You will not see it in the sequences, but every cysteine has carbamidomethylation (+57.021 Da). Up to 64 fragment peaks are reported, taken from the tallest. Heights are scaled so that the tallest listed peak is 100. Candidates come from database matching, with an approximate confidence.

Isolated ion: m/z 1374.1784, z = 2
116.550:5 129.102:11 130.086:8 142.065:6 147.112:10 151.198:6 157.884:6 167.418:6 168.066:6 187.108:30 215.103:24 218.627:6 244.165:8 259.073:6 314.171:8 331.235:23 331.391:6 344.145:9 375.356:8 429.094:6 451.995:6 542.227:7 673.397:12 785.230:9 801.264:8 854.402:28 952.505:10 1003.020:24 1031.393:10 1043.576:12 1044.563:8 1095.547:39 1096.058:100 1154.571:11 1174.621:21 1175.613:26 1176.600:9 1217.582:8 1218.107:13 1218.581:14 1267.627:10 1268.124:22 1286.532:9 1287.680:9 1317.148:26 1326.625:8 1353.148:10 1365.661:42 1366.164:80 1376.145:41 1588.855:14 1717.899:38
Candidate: DVVENGETADQ(+0.98)TLSLMEQLRGEALK (medium); DVVEN(+0.98)GETADQTLSLMEQLRGEALK (very low)
Neutral mass: 2746.342 Da
Marked peaks for the leading candidate:
| m/z | ion |
|---|---|
| 147.112 | y1 |
| 331.235 | y3 |
| 673.397 | y6 |
| 1043.576 | y9 |
| 1174.621 | y10 |
| 1588.855 | y14 |
| 1717.899 | y15 |
| 952.505 | y17 2+ |
| 1003.020 | y18 2+ |
| 1096.058 | y20 2+ |
| 1217.582 | y22 2+ |
| 215.103 | b2 |
| 314.171 | b3 |
| 129.102 | y1-H2O |
| 130.086 | y1-NH3 |
| 187.108 | a2 |
| 1365.661 | prec-NH3 2+ |
| 1366.164 | prec-NH3 2+ isotope |

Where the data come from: Derived from Homo sapiens. Experimental condition: method: Q Exactive, LC-MS/MS. The peptides result from digestion with trypsin. The experiment used HCD for fragmentation.